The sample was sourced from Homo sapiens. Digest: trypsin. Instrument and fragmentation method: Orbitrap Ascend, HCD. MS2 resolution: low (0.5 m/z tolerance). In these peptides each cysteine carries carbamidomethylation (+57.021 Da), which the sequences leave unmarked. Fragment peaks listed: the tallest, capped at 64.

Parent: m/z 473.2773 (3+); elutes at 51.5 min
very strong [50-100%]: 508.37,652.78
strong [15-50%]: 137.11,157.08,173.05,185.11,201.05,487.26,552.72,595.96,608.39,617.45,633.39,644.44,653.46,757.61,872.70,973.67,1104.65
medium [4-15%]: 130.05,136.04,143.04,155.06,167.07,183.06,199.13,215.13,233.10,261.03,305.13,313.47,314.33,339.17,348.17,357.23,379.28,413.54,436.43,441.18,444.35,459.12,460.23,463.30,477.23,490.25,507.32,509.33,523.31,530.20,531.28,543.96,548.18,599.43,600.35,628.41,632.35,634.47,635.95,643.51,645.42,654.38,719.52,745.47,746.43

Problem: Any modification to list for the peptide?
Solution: Yes (a heavy SILAC label on K8 and a heavy SILAC label on R12).

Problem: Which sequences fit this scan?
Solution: IAEMTDIK(+8.01)PILR(+10.01) 99%

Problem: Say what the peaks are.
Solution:
- 157.08: a2
- 167.07: b2-H2O or y1-H2O
- 185.11: y1 or b2
- 314.33: b3
- 487.26: y8++
- 508.37: y4
- 509.33: y4 13C
- 543.96: y9-H2O++
- 608.39: b11-H2O++ or y10-H2O++
- 617.45: y10++ or b11++
- 644.44: y5
- 645.42: y5 13C
- 652.78: y11++
- 757.61: y6
- 872.70: y7
- 973.67: y8
- 1104.65: y9

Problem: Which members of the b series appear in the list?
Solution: b3.